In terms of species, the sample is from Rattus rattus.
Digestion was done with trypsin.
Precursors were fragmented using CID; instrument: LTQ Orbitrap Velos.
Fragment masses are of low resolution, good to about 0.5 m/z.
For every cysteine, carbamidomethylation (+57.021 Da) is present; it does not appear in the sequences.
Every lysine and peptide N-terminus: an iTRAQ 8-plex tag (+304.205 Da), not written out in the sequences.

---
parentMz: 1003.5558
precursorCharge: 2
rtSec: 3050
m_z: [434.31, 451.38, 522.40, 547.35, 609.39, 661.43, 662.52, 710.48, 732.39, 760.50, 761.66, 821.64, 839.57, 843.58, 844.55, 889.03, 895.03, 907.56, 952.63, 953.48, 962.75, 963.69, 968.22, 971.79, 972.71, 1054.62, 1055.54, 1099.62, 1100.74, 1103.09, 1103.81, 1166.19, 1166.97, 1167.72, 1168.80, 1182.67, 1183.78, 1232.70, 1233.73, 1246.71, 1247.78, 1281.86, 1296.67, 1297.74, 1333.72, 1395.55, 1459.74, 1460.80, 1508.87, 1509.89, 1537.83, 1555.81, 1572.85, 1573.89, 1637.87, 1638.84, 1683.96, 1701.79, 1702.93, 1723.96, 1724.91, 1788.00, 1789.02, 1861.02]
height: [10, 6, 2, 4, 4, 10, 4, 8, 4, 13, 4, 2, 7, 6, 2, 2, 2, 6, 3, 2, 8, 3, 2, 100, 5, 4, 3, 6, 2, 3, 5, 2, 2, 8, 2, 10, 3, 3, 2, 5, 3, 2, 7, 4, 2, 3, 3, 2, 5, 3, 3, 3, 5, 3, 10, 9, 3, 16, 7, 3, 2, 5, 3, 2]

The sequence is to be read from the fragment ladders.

The precursor m/z of 1003.5558 at charge 2+ translates to a neutral mass of 2005.097 Da.

We read the y series from the C-terminus, starting from water plus a proton (19.018):
y1 451.38: +432.36 = K(+304.21)
y2 522.40: +71.02 = A
y3 609.39: +86.99 = S
y4 710.48: +101.09 = T
y5 839.57: +129.09 = E
y6 952.63: +113.06 = L/I
y7 1099.62: +146.99 = F
y8 1246.71: +147.09 = a gap consistent with F, or M(+15.99)
y10 1459.74: +213.03 = maybe G + R, or N + V; order not shown
y11 1572.85: +113.11 = L/I
The whole peptide (MH+) lies 433.25 above the last y ion, matching E with the terminal +304.21

From a start of one proton (1.007), the b ions read from the N-terminal end:
b1 434.31: +433.30 = E with the terminal +304.21
b2 547.35: +113.04 = L/I
b3 661.43: +114.08 = N
b4 760.50: +99.07 = V
b5 907.56: +147.06 = a gap consistent with F, or M(+15.99)
b6 1054.62: +147.06 = F
b7 1167.72: +113.10 = L/I
b8 1296.67: +128.95 = E
b? 1555.81: +259.14 = maybe C(+57.02) + V, or M + Q; order not shown
What remains between the final b ion and the whole peptide (MH+, less water)? 432.28 = K(+304.21)

Sequence with mass gaps: ELNV<gap 147.06>FLETSAK. Any L could be I.

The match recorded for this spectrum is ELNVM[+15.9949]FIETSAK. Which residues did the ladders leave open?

M[+15.9949] accounts for the 147.06 gap (calc. 147.035).
The peptide's calculated mass is 2005.102 Da.

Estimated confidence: firm, 99%
Identified fragments: b(4) = 760.50; b(3) = 661.43; b(1) = 434.31; y(4) = 710.48; b(7) = 1167.72; y(5) = 839.57; b(8) = 1296.67; b(5) = 907.56; y(1) = 451.38; y(7) = 1099.62; y(11) = 1572.85; y(8) = 1246.71; b(4) isotope = 761.66; b(2) = 547.35; b(6) = 1054.62; b(8) isotope = 1297.74; b(3) isotope = 662.52; y(3) = 609.39; y(11) isotope = 1573.89; y(10) = 1459.74; y(6) = 952.63; b(11)-H2O = 1537.83; y(8) isotope = 1247.78; b(11) = 1555.81; b(6) isotope = 1055.54; y(7) isotope = 1100.74; y(2) = 522.40; y(10) isotope = 1460.80; y(6) isotope = 953.48; b(7) isotope = 1168.80